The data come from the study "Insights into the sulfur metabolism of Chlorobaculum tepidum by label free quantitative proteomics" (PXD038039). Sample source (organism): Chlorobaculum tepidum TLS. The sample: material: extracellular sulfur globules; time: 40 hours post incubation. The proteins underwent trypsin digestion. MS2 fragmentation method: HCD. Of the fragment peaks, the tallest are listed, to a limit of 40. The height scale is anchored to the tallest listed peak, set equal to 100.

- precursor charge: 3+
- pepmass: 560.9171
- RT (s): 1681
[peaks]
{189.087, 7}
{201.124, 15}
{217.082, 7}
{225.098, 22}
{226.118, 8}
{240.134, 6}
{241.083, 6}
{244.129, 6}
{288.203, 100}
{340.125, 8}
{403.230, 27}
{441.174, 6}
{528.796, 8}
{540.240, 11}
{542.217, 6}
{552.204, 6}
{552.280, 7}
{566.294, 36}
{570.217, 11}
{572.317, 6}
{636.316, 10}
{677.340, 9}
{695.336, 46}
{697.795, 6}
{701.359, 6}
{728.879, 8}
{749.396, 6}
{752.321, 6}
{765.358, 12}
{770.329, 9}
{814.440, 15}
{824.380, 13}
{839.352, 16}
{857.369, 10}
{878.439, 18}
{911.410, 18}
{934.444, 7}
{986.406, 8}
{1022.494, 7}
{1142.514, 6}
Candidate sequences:
  TVSHDTESEEYDLR | high, 99%
Error: +1.2 ppm | Explained intensity: 67% | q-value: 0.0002 | Protein's organism: Chlorobaculum tepidum | Precursor neutral mass: 1679.729 Da
Fragment annotation: 189.087 int. DT-CO | 201.124 b2 | 217.082 int. DT | 225.098 int. SH | 288.203 y2 | 340.125 int. SHD | 403.230 y3 | 441.174 int. SHDT | 540.240 b5 | 566.294 y4 | 695.336 y5 | 752.321 b7-H2O | 770.329 b7 | 824.380 y6 | 839.352 b8-H2O | 857.369 b8 | 911.410 y7 | 986.406 b9